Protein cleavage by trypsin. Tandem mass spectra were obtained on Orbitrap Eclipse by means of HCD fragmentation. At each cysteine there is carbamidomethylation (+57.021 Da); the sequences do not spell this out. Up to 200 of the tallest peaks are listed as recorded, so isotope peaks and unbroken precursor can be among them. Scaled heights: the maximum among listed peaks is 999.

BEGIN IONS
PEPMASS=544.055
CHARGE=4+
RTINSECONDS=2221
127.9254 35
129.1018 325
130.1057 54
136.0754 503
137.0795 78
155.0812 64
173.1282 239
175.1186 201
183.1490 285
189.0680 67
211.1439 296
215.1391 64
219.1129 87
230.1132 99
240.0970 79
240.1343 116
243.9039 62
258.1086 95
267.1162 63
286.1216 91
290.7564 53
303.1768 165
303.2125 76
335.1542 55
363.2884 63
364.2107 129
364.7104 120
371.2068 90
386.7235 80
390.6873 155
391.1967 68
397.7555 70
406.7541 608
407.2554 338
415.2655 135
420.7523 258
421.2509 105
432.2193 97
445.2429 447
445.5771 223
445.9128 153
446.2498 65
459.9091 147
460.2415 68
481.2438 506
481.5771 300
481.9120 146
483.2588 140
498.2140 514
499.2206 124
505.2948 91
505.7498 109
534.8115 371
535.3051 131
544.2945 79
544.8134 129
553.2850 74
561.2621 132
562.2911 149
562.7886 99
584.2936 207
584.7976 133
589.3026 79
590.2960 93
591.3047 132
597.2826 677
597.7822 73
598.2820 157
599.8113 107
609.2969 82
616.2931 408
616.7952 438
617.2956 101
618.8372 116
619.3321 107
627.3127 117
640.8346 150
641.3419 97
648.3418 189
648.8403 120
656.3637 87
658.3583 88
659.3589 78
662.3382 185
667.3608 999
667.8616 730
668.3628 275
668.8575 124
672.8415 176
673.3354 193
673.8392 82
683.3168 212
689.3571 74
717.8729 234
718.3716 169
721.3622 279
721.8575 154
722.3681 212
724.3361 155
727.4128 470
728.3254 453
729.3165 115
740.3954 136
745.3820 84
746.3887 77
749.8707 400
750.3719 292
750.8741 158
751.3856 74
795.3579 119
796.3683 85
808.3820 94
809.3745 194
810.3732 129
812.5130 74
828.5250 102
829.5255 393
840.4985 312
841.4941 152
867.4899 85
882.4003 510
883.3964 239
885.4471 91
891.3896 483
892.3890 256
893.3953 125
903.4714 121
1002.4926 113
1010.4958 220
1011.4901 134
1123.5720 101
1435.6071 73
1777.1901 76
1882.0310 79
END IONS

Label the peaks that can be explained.
y1 +R = 175.1186 | y2 +Q = 303.1768 | y3 +E = 432.2193 | y4 +E = 561.2621 | y5 +Y = 724.3361 | y6 +A = 795.3579 | y7 +S = 882.4003 | y8 +K = 1010.4958 | y8²⁺ = 505.7498 | y9 +I = 1123.5720 | y9²⁺ = 562.2911 | y10²⁺ +L = 618.8372 | y11²⁺ +P = 667.3608 | y11³⁺ = 445.2429 | b6 = 727.4128 | b6²⁺ = 364.2107 | b7 +I = 840.4985 | b7²⁺ = 420.7523 | y9-H2O²⁺ = 553.2850 | y11-H2O²⁺ = 658.3583 | imm. Y = 136.0754 | imm. Y 13C = 137.0795 | b6²⁺ 13C = 364.7104 | b7²⁺ 13C = 421.2509 | y11³⁺ 13C = 445.5771 | y11³⁺ 13C2 = 445.9128 | y11³⁺ 13C3 = 446.2498 | y9²⁺ 13C = 562.7886 | y11²⁺ 13C = 667.8616 | y11²⁺ 13C2 = 668.3628 | y6 13C = 796.3683 | y7 13C = 883.3964

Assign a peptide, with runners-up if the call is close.
AKRLEEIPLIKSAYEEQR
Confidence: 99%

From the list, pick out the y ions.
y1, y2, y3, y4, y5, y6, y7, y8, y9, y10 and y11.

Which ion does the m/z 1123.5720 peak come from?
m/z 1123.5720 is labelled y9, which refers to the last 9 residues (IKSAYEEQR), charge 1+.